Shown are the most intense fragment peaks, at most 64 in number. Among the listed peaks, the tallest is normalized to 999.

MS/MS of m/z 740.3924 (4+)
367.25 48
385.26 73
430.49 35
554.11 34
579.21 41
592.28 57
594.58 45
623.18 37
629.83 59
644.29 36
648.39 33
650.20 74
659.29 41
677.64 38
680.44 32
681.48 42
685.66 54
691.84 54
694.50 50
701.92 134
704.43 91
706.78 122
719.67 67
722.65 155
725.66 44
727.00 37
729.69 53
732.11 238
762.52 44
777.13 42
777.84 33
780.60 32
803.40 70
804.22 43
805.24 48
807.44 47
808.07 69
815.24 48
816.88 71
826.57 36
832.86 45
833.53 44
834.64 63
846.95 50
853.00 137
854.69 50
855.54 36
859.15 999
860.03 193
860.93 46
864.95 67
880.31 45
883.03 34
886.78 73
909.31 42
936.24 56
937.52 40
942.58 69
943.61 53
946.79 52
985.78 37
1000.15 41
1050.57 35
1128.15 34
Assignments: 385.26 -> b4 | 592.28 -> y5 | 650.20 -> b7 | 762.52 -> y7 | 853.00 -> y25-H2O^3+ | 859.15 -> y25^3+ or y8
Matches:
1. SPSLPAPSPGWTSSPKPPLQSPGIPPNHK	0.90
Modifications: none
Calculated monoisotopic mass: 2957.5399 Da
Intensity explained: 29%
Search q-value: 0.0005
Protein match: B-cell CLL/lymphoma 9 protein (BCL9, O00512)
Residues whose order the peaks leave open: S1-L4, P5-P7, S8-P22, G23-I24, P25-K29

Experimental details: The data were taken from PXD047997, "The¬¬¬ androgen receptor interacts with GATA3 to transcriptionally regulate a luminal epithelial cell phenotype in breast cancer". The sample comes from Homo sapiens. Sample details: material: breast cancer cell line chromatin; extract: chromatin immunoprecipitation (RIME). Cleaved with trypsin. Recorded with CID fragmentation (instrument: LTQ Orbitrap Velos). MS2 resolution: low (0.5 m/z tolerance).